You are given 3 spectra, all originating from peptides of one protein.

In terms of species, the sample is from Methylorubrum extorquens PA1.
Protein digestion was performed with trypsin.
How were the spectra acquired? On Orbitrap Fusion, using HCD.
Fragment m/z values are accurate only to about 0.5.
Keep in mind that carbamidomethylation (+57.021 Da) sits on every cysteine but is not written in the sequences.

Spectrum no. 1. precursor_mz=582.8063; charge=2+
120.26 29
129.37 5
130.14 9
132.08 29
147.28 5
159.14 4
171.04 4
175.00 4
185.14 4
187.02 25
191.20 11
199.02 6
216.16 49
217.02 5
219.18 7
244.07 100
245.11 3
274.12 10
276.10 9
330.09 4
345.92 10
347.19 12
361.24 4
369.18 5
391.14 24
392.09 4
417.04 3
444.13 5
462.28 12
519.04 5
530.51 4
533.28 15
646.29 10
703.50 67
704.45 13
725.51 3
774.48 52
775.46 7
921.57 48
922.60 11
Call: GWFAGLADSIK (99%)
Annotation:
  147.28 y(1)
  347.19 y(3)
  533.28 y(5)
  646.29 y(6)
  703.50 y(7)
  774.48 y(8)
  921.57 y(9)
  244.07 b(2)
  391.14 b(3)
  130.14 y(1)-NH3
  330.09 y(3)-NH3
  216.16 a(2)
  462.28 y(4) or b(4)
  120.26 immonium F
  159.14 immonium W
  392.09 b(3) M+1
  704.45 y(7) M+1
  775.46 y(8) M+1
  922.60 y(9) M+1

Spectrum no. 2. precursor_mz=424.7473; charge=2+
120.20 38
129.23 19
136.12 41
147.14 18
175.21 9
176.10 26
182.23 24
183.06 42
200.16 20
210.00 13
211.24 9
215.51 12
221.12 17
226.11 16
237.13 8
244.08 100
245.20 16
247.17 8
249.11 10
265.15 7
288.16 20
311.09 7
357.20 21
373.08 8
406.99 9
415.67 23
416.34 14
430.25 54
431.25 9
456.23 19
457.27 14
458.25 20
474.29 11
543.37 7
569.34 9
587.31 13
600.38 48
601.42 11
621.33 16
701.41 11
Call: QVYTLPK (99%)
Annotation:
  147.14 y(1)
  244.08 y(2)
  357.20 y(3)
  458.25 y(4)
  621.33 y(5)
  311.09 y(5)++
  226.11 y(2)-H2O
  210.00 b(2)-H2O
  373.08 b(3)-H2O
  587.31 b(5)-H2O
  200.16 a(2)
  415.67 parent-H2O++
  136.12 immonium Y

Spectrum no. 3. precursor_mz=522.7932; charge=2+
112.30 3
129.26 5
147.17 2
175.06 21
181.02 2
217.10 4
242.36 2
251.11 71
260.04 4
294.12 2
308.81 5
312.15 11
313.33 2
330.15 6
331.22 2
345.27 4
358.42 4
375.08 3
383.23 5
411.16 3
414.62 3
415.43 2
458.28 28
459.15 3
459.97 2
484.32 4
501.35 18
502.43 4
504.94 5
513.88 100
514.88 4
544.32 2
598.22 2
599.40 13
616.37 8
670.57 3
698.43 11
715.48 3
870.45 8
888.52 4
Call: ESLVDGIRR (99%)
Annotation:
  175.06 y(1)
  331.22 y(2)
  501.35 y(4)
  251.11 y(4)++
  616.37 y(5)
  308.81 y(5)++
  715.48 y(6)
  458.28 y(8)++
  217.10 b(2)
  330.15 b(3)
  544.32 b(5)
  870.45 b(8)
  484.32 y(4)-NH3
  599.40 y(5)-NH3
  698.43 y(6)-NH3
  312.15 b(3)-H2O
  411.16 b(4)-H2O
  513.88 parent-H2O++
  502.43 y(4) M+1

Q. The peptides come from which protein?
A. Adenosylhomocysteinase (ahcY, A9VYP7).

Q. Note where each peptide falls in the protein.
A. GWFAGLADSIK (179-189), ESLVDGIRR (235-243), QVYTLPK (418-424).

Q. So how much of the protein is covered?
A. Sequence coverage is 6% (27 of 468 residues).